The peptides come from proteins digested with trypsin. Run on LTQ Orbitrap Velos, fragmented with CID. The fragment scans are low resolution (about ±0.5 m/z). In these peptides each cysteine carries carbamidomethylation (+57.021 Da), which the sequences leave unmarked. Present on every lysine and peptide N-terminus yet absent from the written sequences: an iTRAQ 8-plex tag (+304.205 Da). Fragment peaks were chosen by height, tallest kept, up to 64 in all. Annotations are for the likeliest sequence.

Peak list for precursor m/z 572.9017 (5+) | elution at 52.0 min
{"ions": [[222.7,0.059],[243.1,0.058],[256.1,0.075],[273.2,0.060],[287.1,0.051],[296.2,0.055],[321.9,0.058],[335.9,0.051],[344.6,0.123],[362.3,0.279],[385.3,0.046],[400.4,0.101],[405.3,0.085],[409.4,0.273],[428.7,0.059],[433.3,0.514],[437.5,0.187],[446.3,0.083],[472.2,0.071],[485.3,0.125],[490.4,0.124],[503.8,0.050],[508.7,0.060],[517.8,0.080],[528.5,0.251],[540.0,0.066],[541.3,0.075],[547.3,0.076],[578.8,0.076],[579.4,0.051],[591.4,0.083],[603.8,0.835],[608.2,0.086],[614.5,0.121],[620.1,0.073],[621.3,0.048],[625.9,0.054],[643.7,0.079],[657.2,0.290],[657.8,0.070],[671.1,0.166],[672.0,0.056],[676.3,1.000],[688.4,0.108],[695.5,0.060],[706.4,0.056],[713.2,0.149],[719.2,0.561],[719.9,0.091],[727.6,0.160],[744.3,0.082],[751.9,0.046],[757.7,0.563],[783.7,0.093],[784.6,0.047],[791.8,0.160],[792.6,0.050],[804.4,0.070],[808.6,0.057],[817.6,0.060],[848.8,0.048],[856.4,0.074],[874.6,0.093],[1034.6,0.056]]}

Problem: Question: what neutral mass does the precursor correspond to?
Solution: First m/z − 1.00728, then × 5: 2859.472 Da.

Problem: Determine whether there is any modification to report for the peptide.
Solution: Nope.

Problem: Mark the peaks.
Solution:
400.4  y6(2+)
614.5  y10(2+)
671.1  y11(2+) +L
727.6  y12(2+) +I
528.5  y13(3+) +E
848.8  y14(2+) +I
603.8  y15(3+) +L
657.2  y16(3+) +C
676.3  y17(3+) +G
719.2  y18(3+) +E
757.7  y19(3+) +D
362.3  b1 +G
433.3  b2 +A
490.4  b3 +G
591.4  b4 +T
706.4  b5 +D
688.4  b5-H2O
874.6  b7-H2O
1034.6  b8-H2O
405.3  a2

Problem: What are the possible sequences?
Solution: GAGTDEGCLIEILASRNPEEIRR
Confidence in the match: 99%

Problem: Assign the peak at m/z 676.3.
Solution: Peak at m/z 676.3, assigned y17(3+): the last 17 residues (GCLIEILASRNPEEIRR), charge 3+.

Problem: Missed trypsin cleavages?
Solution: 2 skipped, after R16 and R22.

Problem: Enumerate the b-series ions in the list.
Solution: b1, b2, b3, b4 and b5.

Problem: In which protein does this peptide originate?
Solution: Annexin A4 (Anxa4, P55260, Rattus norvegicus), residues 101 to 123.